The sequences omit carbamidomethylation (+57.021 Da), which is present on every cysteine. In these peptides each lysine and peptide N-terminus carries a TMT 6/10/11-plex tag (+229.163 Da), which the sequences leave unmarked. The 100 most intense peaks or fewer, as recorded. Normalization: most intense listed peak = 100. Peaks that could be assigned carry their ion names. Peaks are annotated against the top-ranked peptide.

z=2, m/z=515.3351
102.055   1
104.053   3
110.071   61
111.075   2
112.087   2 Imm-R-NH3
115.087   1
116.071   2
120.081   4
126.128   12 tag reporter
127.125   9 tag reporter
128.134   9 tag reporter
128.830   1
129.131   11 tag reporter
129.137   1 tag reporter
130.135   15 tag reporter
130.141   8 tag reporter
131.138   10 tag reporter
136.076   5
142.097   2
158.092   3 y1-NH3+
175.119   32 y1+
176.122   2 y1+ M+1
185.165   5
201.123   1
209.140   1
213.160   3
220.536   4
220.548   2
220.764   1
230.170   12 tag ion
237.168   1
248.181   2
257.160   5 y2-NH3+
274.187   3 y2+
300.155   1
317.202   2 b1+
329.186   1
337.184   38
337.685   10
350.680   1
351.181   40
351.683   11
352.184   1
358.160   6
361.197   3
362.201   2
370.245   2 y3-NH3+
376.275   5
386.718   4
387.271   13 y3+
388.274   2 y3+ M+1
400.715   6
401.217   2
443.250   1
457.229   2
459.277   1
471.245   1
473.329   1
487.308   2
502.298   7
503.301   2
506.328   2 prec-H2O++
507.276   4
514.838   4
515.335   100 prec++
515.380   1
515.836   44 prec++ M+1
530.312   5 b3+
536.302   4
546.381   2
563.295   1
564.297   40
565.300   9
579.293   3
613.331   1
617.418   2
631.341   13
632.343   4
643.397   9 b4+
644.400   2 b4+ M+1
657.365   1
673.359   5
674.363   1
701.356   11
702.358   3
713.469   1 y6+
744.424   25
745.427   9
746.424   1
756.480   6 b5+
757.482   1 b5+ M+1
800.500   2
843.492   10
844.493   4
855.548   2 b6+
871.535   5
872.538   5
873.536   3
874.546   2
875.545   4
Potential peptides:
  SVNLLVR (55%)
Measured neutral mass: 1028.656 Da

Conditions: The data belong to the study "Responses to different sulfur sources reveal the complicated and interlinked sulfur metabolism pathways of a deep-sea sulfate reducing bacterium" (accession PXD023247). Species of origin: Oceanidesulfovibrio marinus. The sample: run type: fraction series; strain: CS1; material: cells. Digestion: trypsin. Fragmentation: HCD; instrument: Q Exactive Plus.